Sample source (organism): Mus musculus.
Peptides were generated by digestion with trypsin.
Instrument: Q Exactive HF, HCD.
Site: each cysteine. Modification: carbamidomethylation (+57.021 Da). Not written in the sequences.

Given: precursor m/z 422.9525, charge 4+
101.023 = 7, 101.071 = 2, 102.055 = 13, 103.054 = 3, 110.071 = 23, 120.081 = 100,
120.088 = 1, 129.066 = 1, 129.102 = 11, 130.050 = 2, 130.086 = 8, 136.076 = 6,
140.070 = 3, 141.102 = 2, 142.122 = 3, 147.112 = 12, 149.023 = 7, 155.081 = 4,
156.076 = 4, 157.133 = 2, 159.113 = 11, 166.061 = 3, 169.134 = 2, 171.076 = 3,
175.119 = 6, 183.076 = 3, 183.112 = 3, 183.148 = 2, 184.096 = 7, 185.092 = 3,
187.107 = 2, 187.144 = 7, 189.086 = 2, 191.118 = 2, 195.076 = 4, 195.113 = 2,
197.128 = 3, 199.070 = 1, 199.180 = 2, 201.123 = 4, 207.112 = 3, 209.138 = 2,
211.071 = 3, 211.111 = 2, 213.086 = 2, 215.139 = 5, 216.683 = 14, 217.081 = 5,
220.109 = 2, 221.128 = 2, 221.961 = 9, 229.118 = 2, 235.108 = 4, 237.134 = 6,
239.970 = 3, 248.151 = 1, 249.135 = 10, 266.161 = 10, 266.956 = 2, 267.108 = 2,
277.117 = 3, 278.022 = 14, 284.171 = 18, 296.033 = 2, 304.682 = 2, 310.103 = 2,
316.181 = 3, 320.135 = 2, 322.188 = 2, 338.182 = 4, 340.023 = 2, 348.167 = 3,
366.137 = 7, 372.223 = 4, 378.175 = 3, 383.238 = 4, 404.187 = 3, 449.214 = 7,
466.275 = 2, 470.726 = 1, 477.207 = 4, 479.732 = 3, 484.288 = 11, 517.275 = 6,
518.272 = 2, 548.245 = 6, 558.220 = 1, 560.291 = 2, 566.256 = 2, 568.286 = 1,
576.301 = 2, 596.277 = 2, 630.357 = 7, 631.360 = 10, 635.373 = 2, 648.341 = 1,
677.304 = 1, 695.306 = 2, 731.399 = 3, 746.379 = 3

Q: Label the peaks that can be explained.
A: 147.112 [y1+ +K], 284.171 [y2+ +H], 383.238 [y3+ +V], 484.288 [y4+ +T], 631.360 [y5+ +F], 316.181 [y5++], 746.379 [y6+ +D], 566.256 [b4+], 129.102 [y1-H2O+], 130.086 [y1-NH3+], 266.161 [y2-H2O+], 466.275 [y4-H2O+], 479.732 [y8-H2O++], 348.167 [b2-H2O+], 477.207 [b3-H2O+], 548.245 [b4-H2O+], 695.306 [b5-H2O+], 201.123 [a1+], 338.182 [a2+], 189.086 [internal-TD-CO], 199.070 [internal-TD-H2O], 209.138 [internal-VH-CO], 217.081 [internal-TD], 237.134 [internal-VH], 267.108 [internal-HE], 277.117 [internal-FE], 102.055 [imm(E)], 110.071 [imm(H)], 120.081 [imm(F)]

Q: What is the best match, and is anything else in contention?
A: K(+100.02)HEAFETDFTVHK, 0.99

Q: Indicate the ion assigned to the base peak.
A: The peak at m/z 120.081 belongs to imm(F), i.e. the immonium ion of phenylalanine.

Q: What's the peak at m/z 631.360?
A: The ion y5+ accounts for m/z 631.360: the last 5 residues (FTVHK), charge 1+.

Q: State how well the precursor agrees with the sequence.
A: A theoretical m/z of 422.9533 puts the error at -2.0 ppm.